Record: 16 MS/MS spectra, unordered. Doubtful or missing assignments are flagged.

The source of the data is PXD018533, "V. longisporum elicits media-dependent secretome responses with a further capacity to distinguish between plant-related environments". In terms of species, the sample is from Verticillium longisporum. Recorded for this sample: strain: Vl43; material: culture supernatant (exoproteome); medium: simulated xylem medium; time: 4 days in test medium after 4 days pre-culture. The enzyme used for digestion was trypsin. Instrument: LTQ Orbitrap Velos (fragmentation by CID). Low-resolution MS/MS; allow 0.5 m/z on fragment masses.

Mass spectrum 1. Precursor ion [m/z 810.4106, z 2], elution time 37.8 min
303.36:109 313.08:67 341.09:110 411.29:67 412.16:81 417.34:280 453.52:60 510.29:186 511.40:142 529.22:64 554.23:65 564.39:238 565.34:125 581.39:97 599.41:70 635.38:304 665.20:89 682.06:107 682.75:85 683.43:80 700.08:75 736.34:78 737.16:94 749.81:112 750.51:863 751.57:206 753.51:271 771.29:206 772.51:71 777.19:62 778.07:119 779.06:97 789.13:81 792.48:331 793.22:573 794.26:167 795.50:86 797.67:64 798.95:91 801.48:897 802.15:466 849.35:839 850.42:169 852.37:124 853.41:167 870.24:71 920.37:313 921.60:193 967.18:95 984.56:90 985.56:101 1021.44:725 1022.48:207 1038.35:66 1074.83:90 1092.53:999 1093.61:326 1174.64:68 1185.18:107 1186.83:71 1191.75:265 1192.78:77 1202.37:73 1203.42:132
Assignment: QGTAAVATAVN[+0.9840]AFNQR
Chance of being right: 98%
Annotation:
303.36: y2
341.09: b4-NH3
411.29: b5-H2O
412.16: b5-NH3
417.34: y3
510.29: b6-H2O
564.39: y4
581.39: b7-H2O
599.41: b7
635.38: y5
683.43: b8-NH3
750.51: y6
751.57: y6 13C
753.51: b9-H2O
771.29: b9
801.48: precursor-H2O^2+
849.35: y7
850.42: y7 13C
852.37: b10-H2O
853.41: b10-NH3
870.24: b10
920.37: y8
985.56: b11
1021.44: y9
1022.48: y9 13C
1038.35: b12-H2O
1092.53: y10
1093.61: y10 13C
1174.64: y11-NH3
1191.75: y11
1192.78: y11 13C
1203.42: b13

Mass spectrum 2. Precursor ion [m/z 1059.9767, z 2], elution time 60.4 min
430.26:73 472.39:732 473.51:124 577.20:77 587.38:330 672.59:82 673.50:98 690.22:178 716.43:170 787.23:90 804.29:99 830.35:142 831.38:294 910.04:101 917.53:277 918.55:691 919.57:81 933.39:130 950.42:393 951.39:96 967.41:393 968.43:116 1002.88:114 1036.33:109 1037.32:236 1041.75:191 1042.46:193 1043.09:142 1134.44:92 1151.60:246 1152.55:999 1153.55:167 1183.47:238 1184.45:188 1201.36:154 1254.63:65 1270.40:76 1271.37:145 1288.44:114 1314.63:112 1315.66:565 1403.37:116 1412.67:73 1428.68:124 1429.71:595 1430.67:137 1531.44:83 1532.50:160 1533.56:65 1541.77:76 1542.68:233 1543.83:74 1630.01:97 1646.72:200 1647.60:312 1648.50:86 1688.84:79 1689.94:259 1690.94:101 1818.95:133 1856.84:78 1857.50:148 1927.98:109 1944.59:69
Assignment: NWEFLNYSFSDQ[+0.9840]DPISR
Chance of being right: 98%
Annotation:
430.26: b3
472.39: y4
473.51: y4 13C
577.20: b4
587.38: y5
673.50: b5-NH3
690.22: b5
716.43: y6
787.23: b6-NH3
804.29: b6
831.38: y7
910.04: y15^2+
918.55: y8
919.57: y8 13C
950.42: b7-NH3
951.39: b7-NH3 13C
967.41: b7
968.43: b7 13C
1002.88: y16^2+
1037.32: b8-NH3
1134.44: y10-H2O
1152.55: y10
1153.55: y10 13C
1183.47: b9-H2O
1184.45: b9-H2O 13C
1201.36: b9
1270.40: b10-H2O
1288.44: b10
1315.66: y11
1412.67: y12-NH3
1429.71: y12
1430.67: y12 13C
1532.50: b12
1533.56: b12 13C
1542.68: y13
1543.83: y13 13C
1647.60: b13
1648.50: b13 13C
1689.94: y14
1690.94: y14 13C
1818.95: y15
1927.98: b16-NH3
1944.59: b16

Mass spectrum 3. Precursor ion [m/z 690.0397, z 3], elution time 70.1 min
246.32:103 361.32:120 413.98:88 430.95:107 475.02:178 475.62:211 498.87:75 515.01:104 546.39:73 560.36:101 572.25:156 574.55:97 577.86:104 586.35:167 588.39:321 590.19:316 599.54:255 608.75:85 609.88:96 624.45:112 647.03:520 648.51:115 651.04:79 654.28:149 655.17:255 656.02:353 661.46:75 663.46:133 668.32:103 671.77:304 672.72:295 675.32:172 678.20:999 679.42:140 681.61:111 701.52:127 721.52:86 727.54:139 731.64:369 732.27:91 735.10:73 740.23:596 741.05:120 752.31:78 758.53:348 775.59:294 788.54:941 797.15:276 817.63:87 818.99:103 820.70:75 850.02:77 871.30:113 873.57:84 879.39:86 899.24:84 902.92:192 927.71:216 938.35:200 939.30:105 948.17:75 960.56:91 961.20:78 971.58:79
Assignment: [+27.9949]-TGGTSSAAPVVAGIIGLLNDAR
Chance of being right: 85%
Annotation:
246.32: y2
361.32: y3
572.25: b7-H2O
588.39: y5
590.19: b7
599.54: b14^2+
647.03: b15-H2O^2+ or y13-H2O^2+
656.02: y13^2+ or b15^2+
661.46: b8
701.52: y6
740.23: y15^2+
758.53: y7
775.59: y16^2+
788.54: b18-H2O^2+
818.99: y17^2+
961.20: y21-H2O^2+

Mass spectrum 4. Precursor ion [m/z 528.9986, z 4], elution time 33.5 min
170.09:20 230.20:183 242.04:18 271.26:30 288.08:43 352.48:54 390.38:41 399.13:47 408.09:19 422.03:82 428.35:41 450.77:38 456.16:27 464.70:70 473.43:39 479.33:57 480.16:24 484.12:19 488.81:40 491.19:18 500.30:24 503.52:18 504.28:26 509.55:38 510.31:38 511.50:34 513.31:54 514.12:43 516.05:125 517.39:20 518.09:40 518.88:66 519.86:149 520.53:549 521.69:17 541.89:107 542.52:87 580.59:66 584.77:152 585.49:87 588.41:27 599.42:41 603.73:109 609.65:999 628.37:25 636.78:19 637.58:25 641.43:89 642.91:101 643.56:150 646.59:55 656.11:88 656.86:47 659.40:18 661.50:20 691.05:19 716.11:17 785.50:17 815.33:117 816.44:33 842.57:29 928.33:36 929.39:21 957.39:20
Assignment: WTSDDKVINPN[+0.9840]GWAESHR
Chance of being right: 95%
Annotation:
288.08: b2
399.13: y3
422.03: y7^2+ or y11-H2O^3+
479.33: y8^2+
541.89: y14^3+
584.77: y10^2+
599.42: y5
609.65: y16^3+
641.43: y11^2+
815.33: b7-NH3
816.44: b7-NH3 13C
842.57: y7

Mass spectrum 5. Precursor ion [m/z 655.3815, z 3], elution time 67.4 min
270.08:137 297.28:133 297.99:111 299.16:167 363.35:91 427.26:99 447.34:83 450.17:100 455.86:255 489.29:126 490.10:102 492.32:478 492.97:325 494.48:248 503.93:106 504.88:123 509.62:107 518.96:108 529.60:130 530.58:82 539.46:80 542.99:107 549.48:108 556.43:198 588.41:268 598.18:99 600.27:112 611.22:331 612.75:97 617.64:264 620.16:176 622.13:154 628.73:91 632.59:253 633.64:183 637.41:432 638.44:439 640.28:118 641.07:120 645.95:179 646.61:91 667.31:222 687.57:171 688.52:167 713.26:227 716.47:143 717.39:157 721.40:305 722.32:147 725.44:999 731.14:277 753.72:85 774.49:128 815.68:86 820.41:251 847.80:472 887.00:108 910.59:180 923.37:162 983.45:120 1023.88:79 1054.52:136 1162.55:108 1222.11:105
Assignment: [+27.9949]-AGLFNTVPIIGQPVAAVLR
Chance of being right: 80%
Annotation:
270.08: b3
363.35: y7^2+
455.86: y9^2+
518.96: b10-H2O^2+
556.43: b11^2+
617.64: y12^2+
667.31: y13^2+
717.39: y14^2+
725.44: y7
774.49: y15^2+
847.80: y16^2+
910.59: y9
1023.88: y10
1054.52: b10

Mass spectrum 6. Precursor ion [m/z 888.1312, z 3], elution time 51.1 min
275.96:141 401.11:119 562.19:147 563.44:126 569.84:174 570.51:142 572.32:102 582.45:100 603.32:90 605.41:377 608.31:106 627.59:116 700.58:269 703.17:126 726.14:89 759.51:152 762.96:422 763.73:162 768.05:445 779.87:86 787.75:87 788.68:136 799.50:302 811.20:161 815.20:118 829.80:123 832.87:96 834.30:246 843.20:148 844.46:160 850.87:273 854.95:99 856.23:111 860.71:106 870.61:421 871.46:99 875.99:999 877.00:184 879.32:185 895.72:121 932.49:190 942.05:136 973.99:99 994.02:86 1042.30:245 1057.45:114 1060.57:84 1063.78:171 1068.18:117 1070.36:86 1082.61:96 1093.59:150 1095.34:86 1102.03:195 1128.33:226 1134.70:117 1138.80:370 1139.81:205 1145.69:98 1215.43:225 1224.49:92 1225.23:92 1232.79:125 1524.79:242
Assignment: TIYFTPNAGYPEVAPVE[+14.0157]VPAGQSIK
Chance of being right: 40%
Annotation:
569.84: y11^2+
603.32: y6
605.41: y12^2+
608.31: b5-H2O
700.58: y7
762.96: b14^2+
768.05: y15^2+
799.50: y8
932.49: b17^2+
1138.80: y11
1139.81: y11 13C
1524.79: b14

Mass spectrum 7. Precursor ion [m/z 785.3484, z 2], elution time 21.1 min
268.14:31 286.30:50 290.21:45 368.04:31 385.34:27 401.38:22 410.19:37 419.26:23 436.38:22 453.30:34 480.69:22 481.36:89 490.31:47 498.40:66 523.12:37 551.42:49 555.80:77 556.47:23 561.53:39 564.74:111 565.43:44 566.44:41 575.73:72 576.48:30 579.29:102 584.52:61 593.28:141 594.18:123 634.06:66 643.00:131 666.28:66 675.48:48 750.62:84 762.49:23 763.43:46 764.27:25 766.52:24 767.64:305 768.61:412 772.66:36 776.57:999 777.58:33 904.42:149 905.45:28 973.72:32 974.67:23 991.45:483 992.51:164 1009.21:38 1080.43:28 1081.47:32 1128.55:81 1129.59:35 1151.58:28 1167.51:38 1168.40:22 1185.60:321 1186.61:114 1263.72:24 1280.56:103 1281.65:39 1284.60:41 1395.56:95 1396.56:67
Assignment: [+27.9949]-GSLVGHSDNNAAEDR
Chance of being right: 85%
Annotation:
268.14: b3-H2O
286.30: b3
290.21: y2
385.34: b4
419.26: y3
490.31: y4
551.42: a6
564.74: y10^2+
579.29: b6
593.28: y11^2+
643.00: y12^2+
666.28: b7
675.48: y6
763.43: b8-H2O
764.27: b8-H2O 13C
776.57: precursor-H2O^2+
904.42: y8
905.45: y8 13C
991.45: y9
992.51: y9 13C
1080.43: b11
1128.55: y10
1129.59: y10 13C
1151.58: b12
1167.51: y11-H2O
1185.60: y11
1186.61: y11 13C
1280.56: b13
1281.65: b13 13C
1284.60: y12
1395.56: b14
1396.56: b14 13C

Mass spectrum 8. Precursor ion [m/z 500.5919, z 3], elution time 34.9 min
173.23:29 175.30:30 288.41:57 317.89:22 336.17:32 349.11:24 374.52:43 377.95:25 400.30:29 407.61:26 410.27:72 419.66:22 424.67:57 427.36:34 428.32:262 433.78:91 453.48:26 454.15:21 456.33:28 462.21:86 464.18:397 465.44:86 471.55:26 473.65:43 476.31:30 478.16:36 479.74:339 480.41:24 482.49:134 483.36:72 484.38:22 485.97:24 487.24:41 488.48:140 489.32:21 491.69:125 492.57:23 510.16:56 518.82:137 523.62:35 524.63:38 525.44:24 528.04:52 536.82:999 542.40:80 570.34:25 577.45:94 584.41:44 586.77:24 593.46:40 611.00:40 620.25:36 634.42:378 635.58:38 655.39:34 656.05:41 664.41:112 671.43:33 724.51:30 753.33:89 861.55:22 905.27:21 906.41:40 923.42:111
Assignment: ATAALNPNLGIDC[+71.0371]R
Chance of being right: 75%
Annotation:
173.23: b2
349.11: y2
410.27: b5-H2O
428.32: b5
433.78: b9^2+
462.21: b10^2+
464.18: y3
479.74: y8^2+
518.82: b11^2+
536.82: y9^2+
542.40: b6
577.45: y4
593.46: y10^2+
634.42: y5
635.58: y5 13C
664.41: y12^2+
753.33: b8
861.55: y7
923.42: b10

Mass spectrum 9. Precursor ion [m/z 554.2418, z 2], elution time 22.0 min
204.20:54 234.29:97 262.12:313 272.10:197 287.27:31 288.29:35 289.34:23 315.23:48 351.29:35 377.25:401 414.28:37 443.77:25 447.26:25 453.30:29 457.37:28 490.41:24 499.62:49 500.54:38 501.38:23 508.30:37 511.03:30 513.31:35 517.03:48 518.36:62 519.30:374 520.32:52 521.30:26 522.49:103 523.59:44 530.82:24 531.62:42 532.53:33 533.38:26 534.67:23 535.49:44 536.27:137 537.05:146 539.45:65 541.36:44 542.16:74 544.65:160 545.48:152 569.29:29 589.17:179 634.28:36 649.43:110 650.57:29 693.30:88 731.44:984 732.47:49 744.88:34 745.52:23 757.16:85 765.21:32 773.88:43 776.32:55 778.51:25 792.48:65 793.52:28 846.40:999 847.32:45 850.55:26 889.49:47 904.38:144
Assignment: SC[+71.0371]DPDPAFGK
Chance of being right: 90%
Annotation:
204.20: y2
262.12: b2
351.29: y3
377.25: b3
519.30: y5
520.32: y5 13C
589.17: b5
634.28: y6
731.44: y7
732.47: y7 13C
757.16: b7
846.40: y8
847.32: y8 13C
904.38: b8

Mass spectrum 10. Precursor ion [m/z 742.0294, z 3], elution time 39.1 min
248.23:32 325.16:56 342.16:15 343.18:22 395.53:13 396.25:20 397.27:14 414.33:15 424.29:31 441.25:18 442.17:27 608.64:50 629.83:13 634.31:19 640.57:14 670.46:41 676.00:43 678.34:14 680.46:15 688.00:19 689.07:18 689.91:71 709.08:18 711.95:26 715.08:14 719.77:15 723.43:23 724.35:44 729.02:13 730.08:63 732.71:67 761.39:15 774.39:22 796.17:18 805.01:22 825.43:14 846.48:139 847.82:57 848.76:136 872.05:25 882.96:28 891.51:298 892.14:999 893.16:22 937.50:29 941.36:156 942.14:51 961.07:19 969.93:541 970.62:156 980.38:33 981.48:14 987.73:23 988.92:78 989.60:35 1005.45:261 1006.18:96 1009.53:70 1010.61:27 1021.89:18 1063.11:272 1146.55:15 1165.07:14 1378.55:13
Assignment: VN[+0.9840]AGVSSQ[+0.9840]GLYHYPATITDTK
Chance of being right: 95%
Annotation:
248.23: y2
325.16: b4-H2O
343.18: b4
442.17: b5
608.64: b12^2+
689.91: b13^2+
711.95: y12^2+
805.01: y14^2+
846.48: y8
848.76: y15^2+
872.05: b17-H2O^2+
882.96: y16-H2O^2+
892.14: y16^2+
941.36: y17^2+
969.93: y18^2+
988.92: b19^2+
1005.45: y19^2+
1009.53: y9
1010.61: y9 13C
1063.11: y20^2+

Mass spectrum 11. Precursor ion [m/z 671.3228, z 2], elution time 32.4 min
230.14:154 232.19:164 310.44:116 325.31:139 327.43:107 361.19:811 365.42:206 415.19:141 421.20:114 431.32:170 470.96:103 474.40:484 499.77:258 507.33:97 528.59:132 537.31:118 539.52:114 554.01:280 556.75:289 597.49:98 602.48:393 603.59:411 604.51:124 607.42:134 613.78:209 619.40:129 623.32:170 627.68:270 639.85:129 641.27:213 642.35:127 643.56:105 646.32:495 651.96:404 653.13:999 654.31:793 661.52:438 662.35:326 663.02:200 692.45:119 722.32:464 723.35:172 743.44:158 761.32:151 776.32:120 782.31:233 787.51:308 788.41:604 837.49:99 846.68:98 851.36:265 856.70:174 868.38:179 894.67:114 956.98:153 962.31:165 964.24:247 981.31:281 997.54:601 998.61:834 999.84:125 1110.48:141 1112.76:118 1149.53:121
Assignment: DNNPIN[+0.9840]AQIEGR
Chance of being right: 80%
Also possible: DNNPINAQ[+0.9840]IEGR (prob. 10%)
Annotation (top candidate):
230.14: b2
232.19: y2
361.19: y3
474.40: y4
499.77: y9^2+
537.31: b5-NH3
556.75: y10^2+
602.48: y5
613.78: y11^2+
722.32: b7-H2O
788.41: y7
851.36: b8-NH3
868.38: b8
981.31: b9
998.61: y9
1110.48: b10
1112.76: y10
1149.53: b11-H2O

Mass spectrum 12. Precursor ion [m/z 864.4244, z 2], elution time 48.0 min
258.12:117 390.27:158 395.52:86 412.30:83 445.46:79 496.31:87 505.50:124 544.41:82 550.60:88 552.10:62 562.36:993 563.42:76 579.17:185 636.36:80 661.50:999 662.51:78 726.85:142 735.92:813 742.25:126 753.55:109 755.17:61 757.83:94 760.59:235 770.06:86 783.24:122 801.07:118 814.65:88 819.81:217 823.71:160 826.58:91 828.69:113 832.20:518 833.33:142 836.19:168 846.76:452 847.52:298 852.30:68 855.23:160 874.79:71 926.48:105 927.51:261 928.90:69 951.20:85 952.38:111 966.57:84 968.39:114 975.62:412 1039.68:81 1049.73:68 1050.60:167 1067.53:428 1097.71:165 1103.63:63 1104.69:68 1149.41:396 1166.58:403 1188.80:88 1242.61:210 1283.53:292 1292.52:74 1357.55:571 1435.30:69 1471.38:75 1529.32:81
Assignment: AWIDN[-17.0265]GITNVVGDNTR
Chance of being right: 70%
Annotation:
258.12: b2
390.27: y3
505.50: y4
562.36: y5
563.42: y5 13C
661.50: y6
662.51: y6 13C
735.92: y14^2+
753.55: b7
760.59: y7
968.39: b9
975.62: y9
1049.73: b10-H2O
1050.60: b10-NH3
1067.53: b10
1166.58: b11
1242.61: y12
1357.55: y13

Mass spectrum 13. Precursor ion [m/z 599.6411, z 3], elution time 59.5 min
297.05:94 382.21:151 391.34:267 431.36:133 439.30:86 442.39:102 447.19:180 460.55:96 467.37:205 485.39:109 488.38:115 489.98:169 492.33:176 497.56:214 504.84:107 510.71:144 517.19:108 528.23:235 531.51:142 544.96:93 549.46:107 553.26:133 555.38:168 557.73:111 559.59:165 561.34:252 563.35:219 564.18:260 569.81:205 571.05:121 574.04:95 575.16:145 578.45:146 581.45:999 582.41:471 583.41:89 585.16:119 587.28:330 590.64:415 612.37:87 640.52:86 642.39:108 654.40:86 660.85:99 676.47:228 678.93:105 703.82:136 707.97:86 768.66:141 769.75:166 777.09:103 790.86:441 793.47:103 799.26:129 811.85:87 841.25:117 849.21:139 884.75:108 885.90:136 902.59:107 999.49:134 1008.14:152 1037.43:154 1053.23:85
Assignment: VVDTVAFM[+31.9898]LIDAVESR
Chance of being right: 60%
Annotation:
391.34: y3
504.84: b9^2+
561.34: y5
642.39: y11^2+
654.40: b12^2+
676.47: y6
703.82: b13^2+
768.66: b14^2+
790.86: y14-H2O^2+
811.85: b15^2+
902.59: y8

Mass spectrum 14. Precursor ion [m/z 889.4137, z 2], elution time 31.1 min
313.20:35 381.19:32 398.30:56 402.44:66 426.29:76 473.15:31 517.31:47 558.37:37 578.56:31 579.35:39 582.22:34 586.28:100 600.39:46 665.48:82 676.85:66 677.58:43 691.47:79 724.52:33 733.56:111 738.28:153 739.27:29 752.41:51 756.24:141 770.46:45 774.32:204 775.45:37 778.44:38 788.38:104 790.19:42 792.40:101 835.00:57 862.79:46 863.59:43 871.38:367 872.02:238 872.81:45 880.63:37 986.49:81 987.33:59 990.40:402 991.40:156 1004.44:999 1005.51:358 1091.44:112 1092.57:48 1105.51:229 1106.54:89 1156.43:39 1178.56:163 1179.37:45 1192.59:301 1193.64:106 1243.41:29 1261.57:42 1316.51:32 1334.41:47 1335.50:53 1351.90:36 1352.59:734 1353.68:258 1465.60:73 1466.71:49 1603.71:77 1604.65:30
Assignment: not identified

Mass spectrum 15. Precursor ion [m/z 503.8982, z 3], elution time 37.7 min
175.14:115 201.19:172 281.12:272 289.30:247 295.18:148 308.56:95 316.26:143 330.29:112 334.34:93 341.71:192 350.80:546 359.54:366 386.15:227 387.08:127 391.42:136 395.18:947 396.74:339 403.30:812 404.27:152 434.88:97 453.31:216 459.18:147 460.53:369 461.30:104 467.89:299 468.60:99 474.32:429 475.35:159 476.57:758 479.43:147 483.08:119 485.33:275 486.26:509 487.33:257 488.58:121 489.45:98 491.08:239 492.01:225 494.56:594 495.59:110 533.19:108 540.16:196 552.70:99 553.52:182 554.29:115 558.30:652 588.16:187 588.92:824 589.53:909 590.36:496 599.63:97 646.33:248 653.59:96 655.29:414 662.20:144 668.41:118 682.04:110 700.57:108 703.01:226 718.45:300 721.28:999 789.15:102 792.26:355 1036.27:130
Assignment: SLQ[+0.9840]DLYAQ[+0.9840]DANNR
Chance of being right: 85%
Also possible: SLQ[+0.9840]DLYAQDAN[+0.9840]NR (prob. 10%)
Annotation (top candidate):
175.14: y1
201.19: b2
289.30: y2
295.18: y5^2+
330.29: b3
359.54: y6^2+
395.18: y7^2+
396.74: b7^2+
403.30: y3
404.27: y3 13C
474.32: y4
475.35: y4 13C
476.57: y8^2+
533.19: y9^2+
558.30: b5
589.53: y5
655.29: y11^2+
668.41: b12^2+
718.45: y6
721.28: b6
792.26: b7

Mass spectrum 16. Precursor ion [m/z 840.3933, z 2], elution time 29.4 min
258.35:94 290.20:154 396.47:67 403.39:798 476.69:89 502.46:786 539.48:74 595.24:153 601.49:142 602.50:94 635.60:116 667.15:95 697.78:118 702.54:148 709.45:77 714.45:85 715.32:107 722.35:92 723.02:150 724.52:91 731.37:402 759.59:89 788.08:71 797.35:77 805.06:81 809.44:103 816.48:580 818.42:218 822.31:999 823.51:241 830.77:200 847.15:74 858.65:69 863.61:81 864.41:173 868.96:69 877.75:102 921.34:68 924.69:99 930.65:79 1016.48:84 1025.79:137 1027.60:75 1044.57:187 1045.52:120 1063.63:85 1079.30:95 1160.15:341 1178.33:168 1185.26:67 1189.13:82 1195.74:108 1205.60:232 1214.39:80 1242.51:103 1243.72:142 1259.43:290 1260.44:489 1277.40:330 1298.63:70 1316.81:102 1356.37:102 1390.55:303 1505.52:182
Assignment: AFQQC[+57.0215]NN[+0.9840]GGTVVLDR
Chance of being right: 65%
Also possible: AFQQC[+57.0215]N[+0.9840]NGGTVVLDR (prob. 30%)
Annotation (top candidate):
290.20: y2
403.39: y3
502.46: y4
601.49: y5
702.54: y6
731.37: b6-H2O or y13^2+
759.59: y7
805.06: y14^2+
816.48: y8
847.15: b7-NH3
864.41: b7
921.34: b8
1027.60: y10-H2O
1079.30: b10
1178.33: b11
1205.60: y11
1277.40: b12
1390.55: b13
1505.52: b14